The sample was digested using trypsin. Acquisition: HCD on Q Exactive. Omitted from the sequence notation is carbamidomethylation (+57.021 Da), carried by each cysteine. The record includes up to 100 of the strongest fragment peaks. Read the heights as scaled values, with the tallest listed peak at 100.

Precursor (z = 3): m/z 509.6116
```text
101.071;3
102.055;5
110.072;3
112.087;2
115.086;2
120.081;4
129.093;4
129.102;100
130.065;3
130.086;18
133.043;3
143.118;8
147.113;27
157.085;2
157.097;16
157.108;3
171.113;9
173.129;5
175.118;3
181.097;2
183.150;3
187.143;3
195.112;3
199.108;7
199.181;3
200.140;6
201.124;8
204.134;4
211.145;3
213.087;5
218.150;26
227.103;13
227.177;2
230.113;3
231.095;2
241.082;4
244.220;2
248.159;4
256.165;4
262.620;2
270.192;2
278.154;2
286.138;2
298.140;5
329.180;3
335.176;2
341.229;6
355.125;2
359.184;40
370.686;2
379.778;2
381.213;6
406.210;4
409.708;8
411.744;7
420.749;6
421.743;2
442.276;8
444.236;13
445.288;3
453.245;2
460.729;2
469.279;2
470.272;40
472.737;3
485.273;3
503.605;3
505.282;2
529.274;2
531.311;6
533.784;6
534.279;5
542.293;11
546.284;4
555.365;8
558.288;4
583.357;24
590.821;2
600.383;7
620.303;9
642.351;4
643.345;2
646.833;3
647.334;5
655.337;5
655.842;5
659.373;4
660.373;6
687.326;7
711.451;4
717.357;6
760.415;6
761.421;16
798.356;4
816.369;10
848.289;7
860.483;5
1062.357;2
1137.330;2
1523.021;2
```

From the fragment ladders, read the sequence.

The precursor at m/z 509.6116 with charge 3+ has a neutral mass of 1525.813 Da.

y ions, from the C-terminus, starting at water plus a proton (19.018):
y1 147.113: +128.095 = K
y2 218.150: +71.037 = A
y 558.288: +340.138 = an unresolved gap
y 687.326: +129.038 = E
y 816.369: +129.043 = E
From the final y ion to the full peptide (MH+): 710.45 = an unresolved gap

Reading from the N-terminal end, the b series starts at a proton (1.007):
b2 270.192: +269.185 = a mass that would fit L/I + R
b3 341.229: +71.037 = A
b4 470.272: +129.043 = E
b5 583.357: +113.085 = L/I
b6 711.451: +128.094 = K

That gives [gap 269.185]AELKEE[gap 340.138]AK; these steps do not settle the rest. I and L are not distinguished.

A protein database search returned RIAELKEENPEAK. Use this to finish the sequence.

269.185 Da is RI, whose residues add up to 269.185.
340.138 Da is NPE, whose residues add up to 340.138.
Peptide mass: 1525.810 Da (calculated).

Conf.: 0.99
Marked peaks:
* 147.113 = y1 +K
* 218.150 = y2 +A
* 558.288 = y5 +NPE
* 687.326 = y6 +E
* 816.369 = y7 +E
* 472.737 = y8++ +K
* 529.274 = y9++ +L
* 270.192 = b2 +RI
* 341.229 = b3 +A
* 470.272 = b4 +E
* 583.357 = b5 +L
* 711.451 = b6 +K
* 420.749 = b7++ +E
* 485.273 = b8++ +E
* 542.293 = b9++ +N
* 590.821 = b10++ +P
* 655.337 = b11++ +E
* 129.102 = y1-H2O
* 130.086 = y1-NH3
* 200.140 = y2-H2O
* 201.124 = y2-NH3
* 329.180 = y3-H2O
* 798.356 = y7-H2O
* 453.245 = b4-NH3
* 411.744 = b7-H2O++
* 533.784 = b9-NH3++
* 646.833 = b11-NH3++
* 442.276 = a4
* 555.365 = a5
* 503.605 = precursor-H2O+++
* 298.140 = PEA internal
* 102.055 = immonium E
* 112.087 = immonium R-NH3
* 655.842 = b11++ 13C